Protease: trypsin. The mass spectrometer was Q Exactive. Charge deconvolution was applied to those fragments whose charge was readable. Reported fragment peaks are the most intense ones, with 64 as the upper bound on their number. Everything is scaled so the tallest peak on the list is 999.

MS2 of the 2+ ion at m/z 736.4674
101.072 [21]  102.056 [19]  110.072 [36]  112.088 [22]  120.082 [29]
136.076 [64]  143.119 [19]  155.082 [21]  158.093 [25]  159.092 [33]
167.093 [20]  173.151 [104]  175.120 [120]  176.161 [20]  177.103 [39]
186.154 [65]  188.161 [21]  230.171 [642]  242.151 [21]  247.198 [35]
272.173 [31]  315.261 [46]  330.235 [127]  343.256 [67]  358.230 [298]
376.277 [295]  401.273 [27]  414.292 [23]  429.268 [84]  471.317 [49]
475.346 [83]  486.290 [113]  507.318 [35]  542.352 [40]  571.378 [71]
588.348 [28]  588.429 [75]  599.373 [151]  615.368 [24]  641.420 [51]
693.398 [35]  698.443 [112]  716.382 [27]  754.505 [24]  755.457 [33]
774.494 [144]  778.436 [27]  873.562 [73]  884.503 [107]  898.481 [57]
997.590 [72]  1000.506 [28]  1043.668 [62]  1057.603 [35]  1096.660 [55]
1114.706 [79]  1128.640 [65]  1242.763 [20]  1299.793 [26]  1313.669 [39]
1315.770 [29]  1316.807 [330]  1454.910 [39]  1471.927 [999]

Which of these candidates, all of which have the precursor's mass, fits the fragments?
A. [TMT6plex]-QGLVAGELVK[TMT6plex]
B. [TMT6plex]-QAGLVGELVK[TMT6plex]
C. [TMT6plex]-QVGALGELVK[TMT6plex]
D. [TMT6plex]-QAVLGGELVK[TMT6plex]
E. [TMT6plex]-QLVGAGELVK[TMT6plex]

B, [TMT6plex]-QAGLVGELVK[TMT6plex]. The b and y ion matches total 11 for A, 16 for B, 11 for C, 14 for D and 12 for E.

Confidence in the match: 99%
Ions assigned: [(101.072, "Q immonium"), (102.056, "E immonium"), (230.171, "intact tag"), (242.151, "int. AGL"), (330.235, "a1"), (358.230, "b1"), (376.277, "y1"), (401.273, "a2"), (429.268, "b2"), (475.346, "y2"), (486.290, "b3"), (571.378, "a4"), (588.429, "y3"), (599.373, "b4"), (698.443, "b5"), (755.457, "b6"), (774.494, "y5"), (873.562, "y6"), (884.503, "b7"), (997.590, "b8"), (1043.668, "y8"), (1096.660, "b9"), (1114.706, "y9"), (1471.927, "parent")]